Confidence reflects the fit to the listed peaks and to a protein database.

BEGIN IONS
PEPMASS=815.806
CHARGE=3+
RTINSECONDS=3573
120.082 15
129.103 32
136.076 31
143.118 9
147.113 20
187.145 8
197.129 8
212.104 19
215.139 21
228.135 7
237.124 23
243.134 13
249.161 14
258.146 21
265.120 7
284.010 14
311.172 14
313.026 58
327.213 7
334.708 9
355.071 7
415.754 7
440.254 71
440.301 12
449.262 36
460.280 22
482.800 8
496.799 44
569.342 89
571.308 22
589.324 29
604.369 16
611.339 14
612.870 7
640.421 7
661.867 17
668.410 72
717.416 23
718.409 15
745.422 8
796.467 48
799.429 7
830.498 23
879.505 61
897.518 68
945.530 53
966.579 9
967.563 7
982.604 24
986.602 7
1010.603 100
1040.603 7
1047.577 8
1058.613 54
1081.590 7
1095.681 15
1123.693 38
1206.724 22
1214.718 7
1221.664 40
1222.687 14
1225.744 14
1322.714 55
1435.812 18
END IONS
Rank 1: RAVIEVQTLITYIDLKEALEK, very strong
Elemental formula: C111H189N27O34; Explained intensity: 82%; Protein: BAG family molecular chaperone regulator 5 (BAG5, Q9UL15); Location: 334-354; Measured neutral mass: 2444.396 Da
Interpreted peaks:
mz,ion
129.103,y1-H2O
136.076,imm(Y)
147.113,y1
187.145,internal TL-CO
197.129,internal TL-H2O
215.139,internal TL
228.135,internal VQ
237.124,internal TY-CO
243.134,internal IE
258.146,y2-H2O
265.120,internal TY
327.213,b3
334.708,b6²⁺
415.754,y7²⁺
440.254,b8-H2O²⁺
440.301,b4
449.262,b8²⁺
460.280,y4
496.799,b9-H2O²⁺
569.342,b5
571.308,y5-H2O
589.324,y5
611.339,y10²⁺
612.870,b11²⁺
640.421,a6
661.867,y11²⁺
668.410,b6
717.416,y6
718.409,y12²⁺
796.467,b7
830.498,y7
879.505,b8-H2O
897.518,b8
945.530,y8
982.604,a9
1010.603,b9
1040.603,y9-H2O
1058.613,y9
1123.693,b10
1206.724,b11-H2O
1221.664,y10
1322.714,y11
1435.812,y12

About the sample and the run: Organism(s): Homo sapiens. The protease used was trypsin. Fragmented using HCD.